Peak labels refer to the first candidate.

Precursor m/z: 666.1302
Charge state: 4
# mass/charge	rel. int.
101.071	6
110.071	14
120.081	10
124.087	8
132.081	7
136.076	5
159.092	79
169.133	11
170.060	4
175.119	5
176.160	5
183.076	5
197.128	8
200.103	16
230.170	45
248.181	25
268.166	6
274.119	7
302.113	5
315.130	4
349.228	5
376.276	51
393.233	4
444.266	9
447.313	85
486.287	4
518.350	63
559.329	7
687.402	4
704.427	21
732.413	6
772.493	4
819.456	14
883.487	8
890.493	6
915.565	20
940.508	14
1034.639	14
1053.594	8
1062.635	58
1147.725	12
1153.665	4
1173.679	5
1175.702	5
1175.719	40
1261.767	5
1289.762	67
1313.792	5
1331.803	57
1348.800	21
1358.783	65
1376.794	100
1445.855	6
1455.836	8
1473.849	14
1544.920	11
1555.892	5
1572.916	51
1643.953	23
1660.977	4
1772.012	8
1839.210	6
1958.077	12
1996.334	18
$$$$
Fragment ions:
376.276	y1+ +K(+229.16)
447.313	y2+ +A
518.350	y3+ +A
704.427	y4+ +W
819.456	y5+ +D
890.493	y6+ +A
444.266	b2+ +(+229.16)-VD
915.565	b4+ +K(+229.16)N
1062.635	b5+ +F
1175.719	b6+ +I
1289.762	b7+ +N
1376.794	b8+ +S
1473.849	b9+ +P
1572.916	b10+ +V
1643.953	b11+ +A
1772.012	b12+ +Q
1958.077	b14+ +AD
687.402	y4-NH3+
1358.783	b8-H2O+
1455.836	b9-H2O+
1555.892	b10-NH3+
1034.639	a5+
1147.725	a6+
1261.767	a7+
1348.800	a8+
1445.855	a9+
1544.920	a10+
169.133	internal PV-CO
197.128	internal PV
200.103	internal AQ
268.166	internal PVA
274.119	internal DW-CO
302.113	internal DW
315.130	internal QAD
101.071	immonium Q
120.081	immonium F
159.092	immonium W
230.170	intact tag
Call: (+229.16)-VDK(+229.16)NFINSPVAQADWAAK(+229.16), probability 0.99
PTMs: a TMT 6/10/11-plex tag on the N-terminus, a TMT 6/10/11-plex tag on K3 and a TMT 6/10/11-plex tag on K18; Elemental formula: C113[13C]12H196N27[15N]3O33; Precursor error: +0.8 ppm; Matched intensity: 80%; Backbone bonds with an ion: 15 of 17; From protein: Myosin-11 (MYH11, P35749); Observed mass: 2660.492 Da; Peptide ends: one end was not made by the enzyme; Stretches of unproven order: V1-D2, K3-N4

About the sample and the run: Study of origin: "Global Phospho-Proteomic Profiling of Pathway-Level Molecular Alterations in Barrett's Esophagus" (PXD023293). The sample was taken from Homo sapiens. Experimental condition: material: esophageal biopsy; multiplexed: Barrett's esophagus, paired adjacent normal and non-Barrett's control biopsies. Protease: trypsin. Instrument for these spectra: Q Exactive HF-X. The software merged each recognised isotope cluster into one peak at charge 1.